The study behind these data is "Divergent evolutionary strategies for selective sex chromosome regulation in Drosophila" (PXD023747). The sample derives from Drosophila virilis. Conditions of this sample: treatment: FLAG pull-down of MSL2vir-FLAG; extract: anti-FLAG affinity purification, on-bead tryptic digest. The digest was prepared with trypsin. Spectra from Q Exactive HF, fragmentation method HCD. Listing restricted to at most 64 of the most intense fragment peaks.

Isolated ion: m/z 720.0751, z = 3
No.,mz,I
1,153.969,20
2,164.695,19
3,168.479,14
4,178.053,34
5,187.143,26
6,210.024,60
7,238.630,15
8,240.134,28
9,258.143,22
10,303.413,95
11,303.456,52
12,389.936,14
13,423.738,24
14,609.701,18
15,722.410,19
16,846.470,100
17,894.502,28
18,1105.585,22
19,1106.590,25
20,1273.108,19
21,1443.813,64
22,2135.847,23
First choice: GVTLSGTVPIKSTAPSSSITVR
Estimated confidence: tentative
Also possible: none
Measured neutral mass: 2157.203 Da
Peak identities:
240.134  b3-H2O
258.143  b3
423.738  y8²⁺
722.410  y14²⁺
846.470  y8
894.502  y18²⁺
1105.585  y11
1106.590  y11 M+1
1443.813  y14